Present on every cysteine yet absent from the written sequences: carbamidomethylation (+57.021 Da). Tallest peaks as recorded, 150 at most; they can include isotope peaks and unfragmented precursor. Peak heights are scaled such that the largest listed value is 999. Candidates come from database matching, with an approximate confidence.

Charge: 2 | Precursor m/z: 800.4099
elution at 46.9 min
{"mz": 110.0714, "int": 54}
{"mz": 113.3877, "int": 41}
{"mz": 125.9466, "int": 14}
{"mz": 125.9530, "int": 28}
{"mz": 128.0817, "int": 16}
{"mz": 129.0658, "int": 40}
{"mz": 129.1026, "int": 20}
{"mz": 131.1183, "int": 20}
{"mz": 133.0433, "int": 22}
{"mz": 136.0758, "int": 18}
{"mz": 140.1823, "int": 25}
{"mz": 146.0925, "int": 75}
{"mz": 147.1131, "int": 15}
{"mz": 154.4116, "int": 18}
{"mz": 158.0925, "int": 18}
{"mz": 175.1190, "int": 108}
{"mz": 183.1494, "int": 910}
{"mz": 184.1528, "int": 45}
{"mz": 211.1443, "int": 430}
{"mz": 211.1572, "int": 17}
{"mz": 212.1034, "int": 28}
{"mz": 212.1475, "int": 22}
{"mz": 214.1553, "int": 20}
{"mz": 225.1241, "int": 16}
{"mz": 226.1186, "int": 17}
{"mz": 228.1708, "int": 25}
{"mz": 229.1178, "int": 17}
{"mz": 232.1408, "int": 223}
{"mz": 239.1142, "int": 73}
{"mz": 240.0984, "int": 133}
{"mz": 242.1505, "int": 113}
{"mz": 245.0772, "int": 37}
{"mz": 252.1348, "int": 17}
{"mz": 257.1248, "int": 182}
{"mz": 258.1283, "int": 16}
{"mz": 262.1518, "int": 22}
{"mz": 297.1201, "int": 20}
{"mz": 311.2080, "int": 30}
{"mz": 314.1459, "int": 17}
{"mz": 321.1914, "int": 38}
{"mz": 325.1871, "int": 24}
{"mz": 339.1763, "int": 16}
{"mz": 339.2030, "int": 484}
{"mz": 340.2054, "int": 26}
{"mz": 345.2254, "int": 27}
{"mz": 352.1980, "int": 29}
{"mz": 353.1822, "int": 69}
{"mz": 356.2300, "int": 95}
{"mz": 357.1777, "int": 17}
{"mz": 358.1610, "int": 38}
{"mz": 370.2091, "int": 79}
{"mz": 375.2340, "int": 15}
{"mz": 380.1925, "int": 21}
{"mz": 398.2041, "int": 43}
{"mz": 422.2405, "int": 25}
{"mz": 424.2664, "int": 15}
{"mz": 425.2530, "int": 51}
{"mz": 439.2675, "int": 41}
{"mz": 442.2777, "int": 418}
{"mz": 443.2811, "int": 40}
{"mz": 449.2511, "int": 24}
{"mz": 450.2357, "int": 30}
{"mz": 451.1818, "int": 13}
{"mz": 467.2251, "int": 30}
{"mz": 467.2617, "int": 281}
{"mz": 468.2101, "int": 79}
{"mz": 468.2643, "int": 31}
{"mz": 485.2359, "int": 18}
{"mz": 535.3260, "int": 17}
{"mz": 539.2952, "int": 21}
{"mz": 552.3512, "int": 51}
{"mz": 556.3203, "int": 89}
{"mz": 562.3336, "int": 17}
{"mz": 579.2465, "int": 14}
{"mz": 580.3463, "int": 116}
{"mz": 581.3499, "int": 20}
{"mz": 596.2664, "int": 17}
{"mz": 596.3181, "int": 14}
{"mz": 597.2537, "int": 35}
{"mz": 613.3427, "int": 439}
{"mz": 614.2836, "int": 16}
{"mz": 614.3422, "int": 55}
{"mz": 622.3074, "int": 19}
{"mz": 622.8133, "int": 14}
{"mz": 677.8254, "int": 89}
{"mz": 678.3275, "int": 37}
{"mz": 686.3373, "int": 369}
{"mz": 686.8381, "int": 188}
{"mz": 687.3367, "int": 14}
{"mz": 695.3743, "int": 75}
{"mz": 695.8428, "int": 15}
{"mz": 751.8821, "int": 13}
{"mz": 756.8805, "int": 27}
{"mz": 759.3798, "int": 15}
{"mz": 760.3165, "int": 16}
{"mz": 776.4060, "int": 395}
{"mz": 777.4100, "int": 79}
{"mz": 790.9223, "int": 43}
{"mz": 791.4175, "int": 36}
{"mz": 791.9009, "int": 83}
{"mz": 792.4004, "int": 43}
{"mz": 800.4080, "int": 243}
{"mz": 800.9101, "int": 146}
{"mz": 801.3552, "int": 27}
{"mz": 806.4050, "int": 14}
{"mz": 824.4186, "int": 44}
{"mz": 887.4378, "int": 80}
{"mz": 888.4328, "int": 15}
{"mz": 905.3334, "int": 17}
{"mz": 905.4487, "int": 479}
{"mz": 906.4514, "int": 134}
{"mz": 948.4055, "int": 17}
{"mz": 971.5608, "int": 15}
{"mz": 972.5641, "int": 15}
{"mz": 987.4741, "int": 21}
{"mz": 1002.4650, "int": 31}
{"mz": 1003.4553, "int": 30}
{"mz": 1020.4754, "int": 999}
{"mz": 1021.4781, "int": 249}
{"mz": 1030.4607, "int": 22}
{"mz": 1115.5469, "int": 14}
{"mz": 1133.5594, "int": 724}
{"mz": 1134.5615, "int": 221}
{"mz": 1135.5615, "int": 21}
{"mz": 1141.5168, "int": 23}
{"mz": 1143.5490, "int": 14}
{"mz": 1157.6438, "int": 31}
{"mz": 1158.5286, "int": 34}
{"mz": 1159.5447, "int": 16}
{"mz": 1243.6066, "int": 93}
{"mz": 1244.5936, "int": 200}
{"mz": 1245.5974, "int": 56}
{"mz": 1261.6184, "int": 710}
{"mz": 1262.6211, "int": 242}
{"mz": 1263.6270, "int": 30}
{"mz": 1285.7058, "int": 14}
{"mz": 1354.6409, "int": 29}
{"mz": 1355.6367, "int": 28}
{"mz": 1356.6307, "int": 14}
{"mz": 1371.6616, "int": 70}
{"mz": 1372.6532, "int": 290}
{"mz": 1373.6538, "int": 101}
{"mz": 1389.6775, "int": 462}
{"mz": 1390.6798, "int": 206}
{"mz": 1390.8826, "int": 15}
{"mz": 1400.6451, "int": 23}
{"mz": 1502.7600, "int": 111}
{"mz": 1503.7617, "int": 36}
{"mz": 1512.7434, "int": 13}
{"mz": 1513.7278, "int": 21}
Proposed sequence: PIQQLDEYGNPIGR - very strong, 99%
PTMs: none
Molecular formula: C70H110N20O23
Mass error: -0.0 ppm
Matched intensity: 86%
Bond coverage: 13 of 13
Neutral mass: 1598.805 Da
Order not shown by the fragments: none
Peak identities: 136.0758 = imm Y; 158.0925 = y1-NH3; 175.1190 = y1; 183.1494 = a2; 184.1528 = a2 isotope; 211.1443 = b2; 212.1034 = int(NP); 212.1475 = b2 isotope; 214.1553 = int(IQ-CO); 229.1178 = int(LD); 232.1408 = y2; 242.1505 = int(IQ); 245.0772 = int(DE); 257.1248 = int(QQ); 258.1283 = int(QQ) isotope; 311.2080 = a3; 321.1914 = b3-H2O; 325.1871 = int(NPI); 339.2030 = b3; 340.2054 = b3 isotope; 345.2254 = y3; 357.1777 = int(QLD); 358.1610 = int(LDE); 370.2091 = int(IQQ); 380.1925 = y7-NH3++; 424.2664 = y4-H2O; 425.2530 = y4-NH3; 439.2675 = a4; 442.2777 = y4; 443.2811 = y4 isotope; 449.2511 = b4-H2O; 450.2357 = b4-NH3; 467.2617 = b4; 468.2643 = b4 isotope; 485.2359 = int(QQLD); 539.2952 = y5-NH3; 552.3512 = a5; 556.3203 = y5; 562.3336 = b5-H2O; 580.3463 = b5; 581.3499 = b5 isotope; 596.3181 = y6-NH3; 613.3427 = y6; 614.3422 = y6 isotope; 622.3074 = y11-H2O++; 622.8133 = y11-H2O++ isotope; 686.3373 = y12-H2O++; 686.8381 = y12-H2O++ isotope; 687.3367 = y12-H2O++ 2nd isotope; 695.3743 = b6; 751.8821 = y13++; 759.3798 = y7-NH3; 776.4060 = y7; 777.4100 = y7 isotope; 791.9009 = precursor-NH3++; 792.4004 = precursor-NH3++ isotope; 800.4080 = precursor++; 800.9101 = precursor++ isotope; 806.4050 = b7-H2O; 824.4186 = b7; 887.4378 = y8-H2O; 905.4487 = y8; 906.4514 = y8 isotope; 987.4741 = b8; 1002.4650 = y9-H2O; 1003.4553 = y9-NH3; 1020.4754 = y9; 1021.4781 = y9 isotope; 1115.5469 = y10-H2O; 1133.5594 = y10; 1134.5615 = y10 isotope; 1135.5615 = y10 2nd isotope; 1141.5168 = b10-NH3; 1243.6066 = y11-H2O; 1244.5936 = y11-NH3; 1245.5974 = y11-NH3 isotope; 1261.6184 = y11; 1262.6211 = y11 isotope; 1263.6270 = y11 2nd isotope; 1371.6616 = y12-H2O; 1372.6532 = y12-NH3; 1373.6538 = y12-NH3 isotope; 1389.6775 = y12; 1390.6798 = y12 isotope; 1502.7600 = y13; 1503.7617 = y13 isotope

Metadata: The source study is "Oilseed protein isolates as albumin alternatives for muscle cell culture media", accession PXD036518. The digestion used trypsin. Spectra were recorded on Orbitrap Exploris 480 using HCD fragmentation.